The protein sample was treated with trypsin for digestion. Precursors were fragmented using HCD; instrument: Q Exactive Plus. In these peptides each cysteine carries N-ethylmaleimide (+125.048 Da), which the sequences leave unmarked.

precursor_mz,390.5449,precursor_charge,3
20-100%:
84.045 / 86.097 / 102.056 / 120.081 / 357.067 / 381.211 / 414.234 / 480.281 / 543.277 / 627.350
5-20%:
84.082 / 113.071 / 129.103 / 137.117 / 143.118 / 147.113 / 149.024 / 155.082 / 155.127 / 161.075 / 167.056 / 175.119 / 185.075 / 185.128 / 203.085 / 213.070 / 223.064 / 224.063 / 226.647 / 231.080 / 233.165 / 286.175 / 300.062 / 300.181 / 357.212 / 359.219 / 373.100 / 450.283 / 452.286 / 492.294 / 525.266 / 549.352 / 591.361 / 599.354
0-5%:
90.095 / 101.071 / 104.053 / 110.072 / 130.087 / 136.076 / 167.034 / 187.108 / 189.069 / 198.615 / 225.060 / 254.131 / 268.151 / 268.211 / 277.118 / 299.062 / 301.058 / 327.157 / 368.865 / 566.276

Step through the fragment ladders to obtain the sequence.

From precursor m/z 390.5449 and charge 3+, the neutral mass comes to 1168.613 Da.

y fragments, read from the C-terminus, starting with one water and one proton (19.018):
y1 185.128: +166.110 = R(+10.01)
y2 286.175: +101.047 = T
y3 357.212: +71.037 = A
y4 414.234: +57.022 = G
y5 543.277: +129.043 = E
Step from the last y ion to MH+: 626.34 = residues left unassigned

b ladder as read from the N-terminus, with a proton (1.007) as the base:
b ion 381.211: +380.204 = residues left unassigned
b ion 480.281: +99.070 = V
b ion 627.350: +147.069 = F

Putting the steps together: (380.204 Da)VFEGATR(+10.01). This is not a full sequence.

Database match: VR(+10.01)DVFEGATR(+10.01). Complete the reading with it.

380.204 Da is VR(+10.01)D, whose residues add up to 380.205.
The whole peptide comes to 1168.610 Da, against 1168.613 measured.

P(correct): 99%
Peak labels: 120.081 is immonium F | 414.234 is y(4) | 480.281 is b(4) | 381.211 is b(3) | 102.056 is immonium E | 627.350 is b(5) | 543.277 is y(5) | 84.045 is immonium E-H2O | 525.266 is y(5)-H2O | 185.128 is y(1) | 286.175 is y(2) | 452.286 is a(4) | 357.212 is y(3) | 599.354 is a(5) | 198.615 is y(4)-H2O^2 | 277.118 is internal-FE